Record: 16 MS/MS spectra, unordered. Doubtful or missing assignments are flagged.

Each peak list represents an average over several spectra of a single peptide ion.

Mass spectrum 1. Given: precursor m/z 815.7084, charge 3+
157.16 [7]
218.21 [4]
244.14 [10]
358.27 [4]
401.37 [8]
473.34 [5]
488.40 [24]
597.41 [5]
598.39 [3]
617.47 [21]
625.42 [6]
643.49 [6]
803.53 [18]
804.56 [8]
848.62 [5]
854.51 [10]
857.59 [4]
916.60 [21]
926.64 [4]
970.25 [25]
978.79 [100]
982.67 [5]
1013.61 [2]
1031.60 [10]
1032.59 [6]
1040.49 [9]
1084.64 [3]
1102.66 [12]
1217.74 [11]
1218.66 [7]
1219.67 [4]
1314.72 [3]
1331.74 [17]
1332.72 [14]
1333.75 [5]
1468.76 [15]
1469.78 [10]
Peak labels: y4+ = 488.40, y5+ = 617.47, y6+ = 803.53, y7+ = 916.60, y8+ = 1031.60, y9+ = 1102.66, y10+ = 1217.74, y11+ = 1331.74, y12+ = 1468.76, y16++ = 978.79, b7+ = 848.62, y1-H2O+ = 157.16, y8-H2O+ = 1013.61, y9-H2O+ = 1084.64, y11-NH3+ = 1314.72, b2-H2O+ = 244.14, b3-NH3+ = 358.27, b4-NH3+ = 473.34, y6+ M+1 = 804.56, y8+ M+1 = 1032.59, y10+ M+1 = 1218.66, y11+ M+1 = 1332.72, y12+ M+1 = 1469.78
Top hit: FNLDPFNEHNDADLWEALER, confident, 99%
Share of listed intensity explained: 77%
Bond coverage: 11 of 19

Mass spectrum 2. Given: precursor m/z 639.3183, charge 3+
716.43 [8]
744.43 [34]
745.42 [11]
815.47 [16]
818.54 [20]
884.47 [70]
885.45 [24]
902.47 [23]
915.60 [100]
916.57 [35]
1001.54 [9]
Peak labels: y8+ = 818.54, y9+ = 915.60, b7+ = 744.43, b8+ = 815.47, b9+ = 902.47, b10+ = 1001.54, b9-H2O+ = 884.47, a7+ = 716.43, b7+ M+1 = 745.42, y9+ M+1 = 916.57
Top hit: HVGGDMFASVPAGDAILMK, fairly confident, 90%
Share of listed intensity explained: 93%
Bond coverage: 5 of 18
From protein: Caffeic acid 3-O-methyltransferase (COMT, Q06509)

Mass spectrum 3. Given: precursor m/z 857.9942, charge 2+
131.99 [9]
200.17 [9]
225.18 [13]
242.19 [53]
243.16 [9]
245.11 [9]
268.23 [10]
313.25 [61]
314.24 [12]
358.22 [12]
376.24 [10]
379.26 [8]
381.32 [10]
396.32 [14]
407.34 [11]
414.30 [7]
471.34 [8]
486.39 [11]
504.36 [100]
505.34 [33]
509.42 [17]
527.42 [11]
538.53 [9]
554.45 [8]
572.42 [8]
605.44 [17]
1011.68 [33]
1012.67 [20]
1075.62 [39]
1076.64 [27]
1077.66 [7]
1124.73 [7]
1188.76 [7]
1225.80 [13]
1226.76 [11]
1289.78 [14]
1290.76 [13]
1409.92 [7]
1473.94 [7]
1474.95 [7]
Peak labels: y3+ = 407.34, y4+ = 504.36, y5+ = 605.44, y9+ = 1075.62, y9++ = 538.53, y10+ = 1188.76, y11+ = 1289.78, y13+ = 1473.94, b2+ = 242.19, b3+ = 313.25, b5+ = 527.42, y4-H2O+ = 486.39, b2-NH3+ = 225.18, b5-H2O+ = 509.42, y4+ M+1 = 505.34, y9+ M+1 = 1076.64, y11+ M+1 = 1290.76, y13+ M+1 = 1474.95
Top hit: IQAITLPM(ox)ILTPPYK, confident, 99%
Share of listed intensity explained: 65%
Bond coverage: 8 of 14

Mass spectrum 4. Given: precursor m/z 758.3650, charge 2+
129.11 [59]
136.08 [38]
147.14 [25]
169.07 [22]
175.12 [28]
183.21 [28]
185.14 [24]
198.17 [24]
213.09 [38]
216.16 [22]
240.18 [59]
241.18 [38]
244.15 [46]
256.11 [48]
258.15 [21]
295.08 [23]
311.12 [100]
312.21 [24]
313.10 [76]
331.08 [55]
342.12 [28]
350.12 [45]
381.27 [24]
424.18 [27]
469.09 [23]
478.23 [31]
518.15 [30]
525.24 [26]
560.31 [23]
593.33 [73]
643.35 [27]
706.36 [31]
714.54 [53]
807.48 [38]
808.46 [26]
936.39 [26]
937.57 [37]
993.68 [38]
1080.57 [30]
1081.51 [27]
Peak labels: y1+ = 147.14, y2+ = 244.15, y3+ = 381.27, y5+ = 593.33, y6+ = 706.36, y7+ = 807.48, y8+ = 993.68, y9+ = 1080.57, y1-H2O+ = 129.11, y4-H2O+ = 478.23
Top hit: GSSGFSWTLPDHPK, confident, 99%
Share of listed intensity explained: 27%
Bond coverage: 8 of 13
From protein: 2,3-bisphosphoglycerate-independent phosphoglycerate mutase (P30792)

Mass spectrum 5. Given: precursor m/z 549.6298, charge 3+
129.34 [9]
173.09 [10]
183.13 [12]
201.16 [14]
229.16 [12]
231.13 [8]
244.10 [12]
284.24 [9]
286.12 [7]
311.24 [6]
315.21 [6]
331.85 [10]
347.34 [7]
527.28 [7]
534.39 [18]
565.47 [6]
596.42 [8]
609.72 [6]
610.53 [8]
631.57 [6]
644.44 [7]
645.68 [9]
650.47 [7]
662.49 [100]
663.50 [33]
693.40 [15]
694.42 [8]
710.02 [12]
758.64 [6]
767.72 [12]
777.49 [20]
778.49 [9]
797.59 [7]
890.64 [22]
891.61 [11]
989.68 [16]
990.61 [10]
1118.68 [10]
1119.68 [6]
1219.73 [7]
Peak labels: y4+ = 565.47, y5+ = 662.49, y5++ = 331.85, y6+ = 777.49, y7+ = 890.64, y8+ = 989.68, y9+ = 1118.68, y10+ = 1219.73, y10++ = 610.53, y11++ = 645.68, y13++ = 710.02, y14++ = 767.72, b2+ = 229.16, b3+ = 286.12, y5-H2O+ = 644.44, y14-H2O++ = 758.64, a2+ = 201.16, y5+ M+1 = 663.50, y6+ M+1 = 778.49, y7+ M+1 = 891.61, y8+ M+1 = 990.61, y9+ M+1 = 1119.68
Top hit: IDGAATEVLDPYVRK, confident, 99%
Share of listed intensity explained: 68%
Bond coverage: 11 of 14

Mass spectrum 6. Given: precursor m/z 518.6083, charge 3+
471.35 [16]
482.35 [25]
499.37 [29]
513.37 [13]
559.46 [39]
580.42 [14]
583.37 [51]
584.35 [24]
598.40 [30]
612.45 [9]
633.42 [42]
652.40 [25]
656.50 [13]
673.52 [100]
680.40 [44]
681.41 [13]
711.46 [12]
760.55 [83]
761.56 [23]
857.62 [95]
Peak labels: y5+ = 559.46, y6+ = 673.52, y7+ = 760.55, y8+ = 857.62, b6+ = 583.37, b12++ = 598.40, y6-NH3+ = 656.50, b6+ M+1 = 584.35, y7+ M+1 = 761.56
Top hit: GIGHM(ox)ANPSNSLVLK, fairly confident, 90%
Share of listed intensity explained: 66%
Bond coverage: 6 of 14

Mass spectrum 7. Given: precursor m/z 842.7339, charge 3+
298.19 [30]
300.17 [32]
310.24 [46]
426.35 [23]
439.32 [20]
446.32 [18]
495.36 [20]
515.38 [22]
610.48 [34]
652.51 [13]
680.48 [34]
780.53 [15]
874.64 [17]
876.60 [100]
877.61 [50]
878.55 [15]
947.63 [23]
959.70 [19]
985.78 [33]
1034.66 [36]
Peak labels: y2+ = 310.24, y5+ = 680.48, y7+ = 876.60, y8+ = 947.63, y9+ = 1034.66, y13++ = 780.53, y16++ = 985.78, b11++ = 610.48, b16++ = 874.64, b18++ = 959.70, b5-H2O+ = 426.35, y7+ M+1 = 877.61
Top hit: GSSPDIIHC(cam)HDWSSAPVAWLYK, fairly confident, 90%
Share of listed intensity explained: 72%
Bond coverage: 10 of 21

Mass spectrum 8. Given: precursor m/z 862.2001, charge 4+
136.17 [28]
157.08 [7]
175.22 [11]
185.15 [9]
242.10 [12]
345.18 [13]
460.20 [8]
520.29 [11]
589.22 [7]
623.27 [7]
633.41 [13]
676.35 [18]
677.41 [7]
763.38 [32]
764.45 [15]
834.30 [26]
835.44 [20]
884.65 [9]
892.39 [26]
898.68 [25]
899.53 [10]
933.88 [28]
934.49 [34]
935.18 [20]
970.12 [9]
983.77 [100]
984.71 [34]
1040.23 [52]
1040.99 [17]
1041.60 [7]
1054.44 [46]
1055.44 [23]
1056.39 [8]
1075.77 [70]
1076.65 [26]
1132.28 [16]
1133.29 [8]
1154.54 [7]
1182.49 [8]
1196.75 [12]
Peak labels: y1+ = 175.22, y3+ = 345.18, y4+ = 460.20, y5+ = 589.22, y6+ = 676.35, y7+ = 763.38, y8+ = 834.30, y10+ = 1054.44, y11+ = 1182.49, b5+ = 520.29, b6+ = 633.41, b18++ = 934.49, b18+++ = 623.27, b19++ = 983.77, b20++ = 1040.23, b21++ = 1075.77, b23++ = 1196.75, y1-H2O+ = 157.08, imm(Y) = 136.17, y6+ M+1 = 677.41, y10+ M+1 = 1055.44
Top hit: ILGVHIMAPN(deam)AGEIIHEAVIALQYGASSEDVAR, leaning, 65% or ILGVHIMAPNAGEIIHEAVIALQ(deam)YGASSEDVAR, doubtful, 35%

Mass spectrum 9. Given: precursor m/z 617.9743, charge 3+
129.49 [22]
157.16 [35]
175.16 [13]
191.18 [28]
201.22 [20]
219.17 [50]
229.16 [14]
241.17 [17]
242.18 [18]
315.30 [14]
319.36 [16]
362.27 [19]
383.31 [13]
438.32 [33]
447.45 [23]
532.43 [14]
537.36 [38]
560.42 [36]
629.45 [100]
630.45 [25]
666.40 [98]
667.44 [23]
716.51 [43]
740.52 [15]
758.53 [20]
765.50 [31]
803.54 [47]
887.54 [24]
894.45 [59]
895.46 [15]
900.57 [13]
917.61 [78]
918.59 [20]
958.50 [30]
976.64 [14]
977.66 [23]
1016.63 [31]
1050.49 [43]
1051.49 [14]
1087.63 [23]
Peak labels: y4+ = 362.27, y6+ = 532.43, y7+ = 629.45, y7++ = 315.30, y8+ = 758.53, y9+ = 887.54, y10+ = 958.50, y11+ = 1087.63, b5+ = 438.32, b6+ = 537.36, b7+ = 666.40, b8+ = 765.50, b8++ = 383.31, b9+ = 894.45, y2-NH3+ = 201.22, y8-H2O+ = 740.52, y7+ M+1 = 630.45, b7+ M+1 = 667.44, b9+ M+1 = 895.46
Top hit: HGSGVVEVEAEEPGLSGAK, confident, 99%
Share of listed intensity explained: 51%
Bond coverage: 10 of 18

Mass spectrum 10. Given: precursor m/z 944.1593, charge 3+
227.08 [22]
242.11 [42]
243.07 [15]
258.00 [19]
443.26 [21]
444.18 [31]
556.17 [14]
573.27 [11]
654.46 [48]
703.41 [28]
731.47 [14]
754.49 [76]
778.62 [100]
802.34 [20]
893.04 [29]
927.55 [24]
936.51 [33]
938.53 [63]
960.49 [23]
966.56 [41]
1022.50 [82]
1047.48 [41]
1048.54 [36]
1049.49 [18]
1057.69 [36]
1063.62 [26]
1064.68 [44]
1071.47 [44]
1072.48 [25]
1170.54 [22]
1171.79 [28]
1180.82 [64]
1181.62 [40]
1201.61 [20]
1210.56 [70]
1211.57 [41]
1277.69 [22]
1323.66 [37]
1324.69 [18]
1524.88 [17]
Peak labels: y5+ = 703.41, y8+ = 960.49, y9+ = 1047.48, y10+ = 1210.56, y11+ = 1323.66, y17++ = 966.56, y19++ = 1063.62, y21++ = 1180.82, b2+ = 242.11, b10+ = 1071.47, b11+ = 1170.54, b12++ = 654.46, b14++ = 754.49, b20++ = 1064.68, y3-NH3+ = 444.18, y4-NH3+ = 573.27, y21-H2O++ = 1171.79, b4-H2O++ = 227.08, a4+ or y3-H2O+ = 443.26, b15-NH3++ or b15-H2O++ = 802.34, b10+ M+1 = 1072.48, y10+ M+1 = 1211.57, y11+ M+1 = 1324.69
Top hit: IQTKPHGHGDVHSLLYSSGLLEQWK, confident, 99%
Share of listed intensity explained: 59%
Bond coverage: 12 of 24

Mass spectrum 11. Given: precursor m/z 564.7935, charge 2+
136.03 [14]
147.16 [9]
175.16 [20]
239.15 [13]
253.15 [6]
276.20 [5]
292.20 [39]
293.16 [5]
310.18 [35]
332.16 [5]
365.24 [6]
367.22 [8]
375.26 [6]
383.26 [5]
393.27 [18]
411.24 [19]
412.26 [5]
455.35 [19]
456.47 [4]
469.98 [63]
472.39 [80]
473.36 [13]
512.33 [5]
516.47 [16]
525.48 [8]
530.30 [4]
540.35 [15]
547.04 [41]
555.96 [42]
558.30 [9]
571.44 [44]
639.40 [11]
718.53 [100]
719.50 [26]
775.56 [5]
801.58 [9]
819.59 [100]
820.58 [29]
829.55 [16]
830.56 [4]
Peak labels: y1+ = 175.16, y2+ = 276.20, y3+ = 375.26, y4+ = 472.39, y5+ = 571.44, y6+ = 718.53, y7+ = 819.59, b3+ = 310.18, b4+ = 411.24, b5+ = 558.30, y4-NH3+ = 455.35, y7-H2O+ = 801.58, b3-H2O+ = 292.20, b4-H2O+ = 393.27, b5-H2O+ = 540.35, b6-H2O+ = 639.40, a4+ = 383.26, a5+ = 530.30, p-H2O++ = 555.96, b4+ M+1 = 412.26, y4-NH3+ M+1 = 456.47, y4+ M+1 = 473.36, y6+ M+1 = 719.50, y7+ M+1 = 820.58
Top hit: GDHTFVPVTR, confident, 99%
Share of listed intensity explained: 74%
Bond coverage: 7 of 9

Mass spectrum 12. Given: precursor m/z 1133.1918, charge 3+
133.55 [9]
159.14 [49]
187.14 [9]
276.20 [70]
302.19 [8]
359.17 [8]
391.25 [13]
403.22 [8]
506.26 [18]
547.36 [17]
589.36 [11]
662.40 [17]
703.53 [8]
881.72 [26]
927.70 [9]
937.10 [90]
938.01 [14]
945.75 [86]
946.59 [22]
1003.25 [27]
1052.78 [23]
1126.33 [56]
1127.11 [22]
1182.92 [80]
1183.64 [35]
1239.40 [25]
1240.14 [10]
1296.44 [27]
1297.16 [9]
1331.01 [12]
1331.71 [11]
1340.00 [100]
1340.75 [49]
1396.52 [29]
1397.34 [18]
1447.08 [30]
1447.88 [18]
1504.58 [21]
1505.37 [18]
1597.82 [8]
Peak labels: y2+ = 276.20, y4+ = 547.36, y5+ = 662.40, y12++ = 703.53, y16++ = 881.72, y17++ = 945.75, y19++ = 1052.78, y20++ = 1126.33, y21++ = 1182.92, y22++ = 1239.40, y23++ = 1296.44, y24++ = 1340.00, y25++ = 1396.52, y26++ = 1447.08, b4+ = 506.26, y10-H2O+ = 1183.64, b2-H2O+ = 187.14, b5-H2O+ = 589.36, y3+ or b3+ = 391.25, y18++ or y27+++ = 1003.25, y24-H2O++ or y24-NH3++ = 1331.01, y27++ or b27++ = 1504.58, imm(W) = 159.14
Top hit: FGWDTISNIIFVDQPTGTGFSYSSDDRDTR, confident, 99%
Share of listed intensity explained: 70%
Bond coverage: 14 of 29

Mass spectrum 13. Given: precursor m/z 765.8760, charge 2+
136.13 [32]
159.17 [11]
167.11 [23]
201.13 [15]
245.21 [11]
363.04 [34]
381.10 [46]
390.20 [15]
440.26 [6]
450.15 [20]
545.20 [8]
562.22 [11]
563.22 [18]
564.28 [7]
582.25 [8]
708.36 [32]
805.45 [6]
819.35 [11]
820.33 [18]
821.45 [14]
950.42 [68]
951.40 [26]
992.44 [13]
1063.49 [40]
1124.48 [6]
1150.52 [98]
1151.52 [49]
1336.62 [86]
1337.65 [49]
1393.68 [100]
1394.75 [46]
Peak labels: y6+ = 708.36, y8+ = 950.42, y9+ = 1063.49, y10+ = 1150.52, y11+ = 1336.62, y12+ = 1393.68, b3+ = 381.10, y7-NH3+ = 819.35, b3-H2O+ = 363.04, b4-H2O+ = 450.15, b5-H2O+ = 563.22, b7-H2O+ = 805.45, b10-H2O+ = 1124.48, a2+ = 167.11, a4+ = 440.26, imm(W) = 159.17, b5-H2O+ M+1 = 564.28, y8+ M+1 = 951.40, y10+ M+1 = 1151.52, y11+ M+1 = 1337.65, y12+ M+1 = 1394.75
Top hit: HGWSINQFGDLTR, confident, 99%
Share of listed intensity explained: 84%
Bond coverage: 6 of 12

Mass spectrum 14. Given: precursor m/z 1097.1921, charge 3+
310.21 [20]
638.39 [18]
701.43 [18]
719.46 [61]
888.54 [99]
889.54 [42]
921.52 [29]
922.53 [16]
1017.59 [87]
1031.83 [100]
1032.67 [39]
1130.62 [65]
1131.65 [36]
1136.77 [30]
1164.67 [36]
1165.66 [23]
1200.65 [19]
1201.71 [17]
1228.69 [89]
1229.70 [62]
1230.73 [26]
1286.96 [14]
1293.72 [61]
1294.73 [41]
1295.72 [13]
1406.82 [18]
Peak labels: y8+ = 888.54, y9+ = 1017.59, y10+ = 1130.62, y11+ = 1293.72, y12+ = 1406.82, y19++ = 1031.83, y21++ = 1136.77, b9+ = 921.52, b12+ = 1228.69, b25++ = 1286.96, y6-NH3+ = 701.43, a12+ = 1200.65, y8+ M+1 = 889.54, b9+ M+1 = 922.53, y10+ M+1 = 1131.65, b12+ M+1 = 1229.70, y11+ M+1 = 1294.73
Top hit: GM(ox)GYGGRPEPPLPPDASSTLYIEGLPANC(cam)TR, fairly confident, 90%
Share of listed intensity explained: 76%
Bond coverage: 9 of 30
From protein: Protein MATERNALLY EXPRESSED GENE 5 (MEG5, Q6JB11)

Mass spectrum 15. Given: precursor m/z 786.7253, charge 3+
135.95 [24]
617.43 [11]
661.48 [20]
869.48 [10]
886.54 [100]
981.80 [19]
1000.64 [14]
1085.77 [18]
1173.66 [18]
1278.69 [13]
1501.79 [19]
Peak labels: y5+ = 661.48, y7+ = 886.54, y12+ = 1501.79, y16++ = 981.80, y7-NH3+ = 869.48, y18-H2O++ = 1085.77, imm(Y) = 135.95
Top hit: GIEPFVTLSHYDIPQELEDR, tentative, 60%

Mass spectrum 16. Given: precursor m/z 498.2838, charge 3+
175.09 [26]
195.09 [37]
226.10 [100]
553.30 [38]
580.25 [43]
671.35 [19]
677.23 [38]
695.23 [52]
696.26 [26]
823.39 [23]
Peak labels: b5+ = 580.25, b6+ = 695.23, b7+ = 823.39, y5-H2O+ = 553.30, b6-H2O+ = 677.23, b4++ or y2-H2O+ = 226.10, b6+ M+1 = 696.26
Top hit: HTLVEDKVEVVPK, fairly confident, 90%
Share of listed intensity explained: 80%
Bond coverage: 3 of 12

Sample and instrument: Source organism: Zea mays. Fragmented by HCD. Fragments were measured at unit resolution, so match them within 0.5 m/z.